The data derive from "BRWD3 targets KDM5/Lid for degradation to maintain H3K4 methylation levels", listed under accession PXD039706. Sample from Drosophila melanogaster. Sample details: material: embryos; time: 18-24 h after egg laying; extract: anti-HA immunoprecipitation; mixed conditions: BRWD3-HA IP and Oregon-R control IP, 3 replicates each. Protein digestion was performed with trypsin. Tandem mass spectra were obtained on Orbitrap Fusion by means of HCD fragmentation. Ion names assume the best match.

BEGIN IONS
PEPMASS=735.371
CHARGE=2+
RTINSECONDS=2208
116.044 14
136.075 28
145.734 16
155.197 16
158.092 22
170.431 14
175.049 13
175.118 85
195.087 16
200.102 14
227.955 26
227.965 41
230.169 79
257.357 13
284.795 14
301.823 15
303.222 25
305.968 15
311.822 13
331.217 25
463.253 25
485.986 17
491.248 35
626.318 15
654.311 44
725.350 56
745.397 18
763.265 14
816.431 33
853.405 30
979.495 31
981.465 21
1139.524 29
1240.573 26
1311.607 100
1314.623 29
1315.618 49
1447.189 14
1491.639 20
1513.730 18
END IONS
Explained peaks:
y1	175.118
y6	745.397
y7	816.431
y8	979.495
y9	1139.524
b1	331.217
b2	491.248
b3	654.311
b4	725.350
b5	853.405
b6	981.465
y1-NH3	158.092
a1	303.222
a2	463.253
a3	626.318
int. AQ	200.102
immonium Y	136.075
intact tag	230.169
Best hit: [TMT6plex]-TC[Carbamidomethyl]YAQQSQVR 99%
Chemical formula: C58[13C]4H101N18[15N]O20S; Calculated mass: 1468.7296 Da; Protein match: Small ribosomal subunit protein eS1 (RpS3A, P55830); Organism: Drosophila melanogaster; Measured neutral mass: 1468.727 Da; Order not shown by the fragments: S7-V9